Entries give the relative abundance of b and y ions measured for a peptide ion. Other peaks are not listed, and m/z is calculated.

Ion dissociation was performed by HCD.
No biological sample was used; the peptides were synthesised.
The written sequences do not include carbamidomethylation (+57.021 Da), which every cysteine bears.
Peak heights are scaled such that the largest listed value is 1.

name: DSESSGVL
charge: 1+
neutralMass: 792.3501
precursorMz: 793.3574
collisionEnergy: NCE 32
mz: [203.066,332.109,419.141,563.194,662.263]
intensity: [0.740,0.960,0.460,1.000,0.400]
assignment: ["b2","b3","b4","b6","b7"]

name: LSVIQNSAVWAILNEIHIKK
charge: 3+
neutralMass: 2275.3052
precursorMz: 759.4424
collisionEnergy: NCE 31
mz: [147.113,201.123,275.208,300.192,388.292,413.276,441.264,497.806,525.351,554.348,589.866,638.435,655.377,682.906,732.440,742.409,767.477,767.959,811.475,868.496,881.520,912.515,932.526,989.068,994.604,1038.602,1082.118,1107.688,1169.631,1178.726,1364.805,1463.873,1534.910,1735.985]
intensity: [0.319,1.000,0.447,0.660,0.192,0.149,0.021,0.085,0.553,0.085,0.085,0.234,0.021,0.362,0.149,0.170,0.170,0.170,0.277,0.809,0.575,0.106,0.936,0.660,0.873,0.192,0.234,0.489,0.043,0.766,0.830,0.213,0.043,0.021]
assignment: ["y1","b2","y2","b3","y3","b4","y7^2+","y8^2+","y4","y9^2+","y10^2+","y5","b6","y11^2+","y12^2+","b7","y6","y13^2+","y14^2+","y15^2+","y7","b9","y16^2+","y17^2+","y8","y18^2+","y19^2+","y9","b11","y10","y11","y12","y13","y15"]

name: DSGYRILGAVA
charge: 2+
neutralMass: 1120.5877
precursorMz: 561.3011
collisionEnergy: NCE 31
mz: [189.123,203.066,431.725,467.243,579.252,692.336,699.451,805.420,862.442,919.536,933.479,1032.547]
intensity: [0.210,0.030,0.060,0.110,0.030,0.040,0.020,0.100,0.160,0.040,1.000,0.070]
assignment: ["y2","b2","b8^2+","b9^2+","b5","b6","y7","b7","b8","y9","b9","b10"]

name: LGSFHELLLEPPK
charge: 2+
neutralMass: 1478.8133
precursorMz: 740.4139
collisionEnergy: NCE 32
mz: [147.113,171.113,244.166,258.145,341.218,470.261,505.787,538.311,542.272,583.345,655.361,671.315,683.872,696.429,784.399,809.513,897.483,938.556,1010.567,1075.615,1139.609]
intensity: [0.060,0.030,0.350,0.050,1.000,0.030,0.010,0.120,0.080,0.020,0.050,0.150,0.070,0.030,0.230,0.050,0.250,0.100,0.150,0.070,0.250]
assignment: ["y1","b2","y2","b3","y3","y4","b9^2+","y9^2+","b5","y5","y11^2+","b6","y12^2+","y6","b7","y7","b8","y8","b9","y9","b10"]

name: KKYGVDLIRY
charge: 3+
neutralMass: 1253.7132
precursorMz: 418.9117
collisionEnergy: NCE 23
mz: [129.102,182.081,226.137,257.197,282.679,288.679,338.182,340.192,346.192,402.734,418.237,420.261,451.266,459.276,477.282,499.769,537.327,563.816,564.350,576.350,679.377,691.377,804.461,835.467]
intensity: [0.070,0.050,0.030,0.020,0.120,0.170,0.280,0.080,0.270,0.090,0.010,0.020,1.000,0.010,0.030,0.040,0.040,0.330,0.610,0.130,0.730,0.090,0.020,0.030]
assignment: ["b2^2+","y1","y3^2+","b2","y4^2+","b5^2+","y2","y5^2+","b6^2+","b7^2+","y7^2+","b3","y3","b8^2+","b4","y8^2+","b9^2+","y9^2+","y4","b5","y5","b6","b7","y7"]